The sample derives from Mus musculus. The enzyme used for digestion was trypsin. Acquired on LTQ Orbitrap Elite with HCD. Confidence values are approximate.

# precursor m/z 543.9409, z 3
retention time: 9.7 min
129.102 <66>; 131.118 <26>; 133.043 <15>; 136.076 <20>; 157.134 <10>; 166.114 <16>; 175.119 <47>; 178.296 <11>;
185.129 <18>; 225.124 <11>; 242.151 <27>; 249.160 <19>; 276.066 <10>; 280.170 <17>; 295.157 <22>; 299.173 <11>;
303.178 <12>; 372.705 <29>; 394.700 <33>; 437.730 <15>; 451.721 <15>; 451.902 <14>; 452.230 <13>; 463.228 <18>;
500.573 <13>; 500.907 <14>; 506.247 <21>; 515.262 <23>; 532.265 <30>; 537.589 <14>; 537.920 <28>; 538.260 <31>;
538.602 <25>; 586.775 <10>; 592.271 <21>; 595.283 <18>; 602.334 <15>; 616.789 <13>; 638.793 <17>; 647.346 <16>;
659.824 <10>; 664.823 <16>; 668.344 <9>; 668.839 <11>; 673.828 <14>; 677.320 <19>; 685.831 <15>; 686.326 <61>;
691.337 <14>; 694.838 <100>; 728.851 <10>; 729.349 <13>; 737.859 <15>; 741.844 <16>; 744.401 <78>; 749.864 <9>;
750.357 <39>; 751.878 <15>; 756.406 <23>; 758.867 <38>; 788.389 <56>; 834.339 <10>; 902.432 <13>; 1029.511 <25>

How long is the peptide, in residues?
The peptide is 12 residues long.

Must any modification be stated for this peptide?
Negative.

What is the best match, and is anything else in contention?
LQAQWEREERER, 99%

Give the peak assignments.
* 175.119 = y1+
* 295.157 = y4++
* 437.730 = y6++
* 694.838 = y10++
* 758.867 = y11++
* 506.247 = y11+++
* 242.151 = b2+
* 586.775 = y8-NH3++
* 685.831 = y10-H2O++
* 686.326 = y10-NH3++
* 749.864 = y11-H2O++
* 750.357 = y11-NH3++
* 225.124 = b2-NH3+
Further peaks fit a co-eluting peptide: KLISC(+57.02)PGMPSKEQR (3+), giving y2+ 303.178, b5+ 602.334, y5+ 647.346, y6+ 744.401, b7+ 756.406, y9+ 1029.511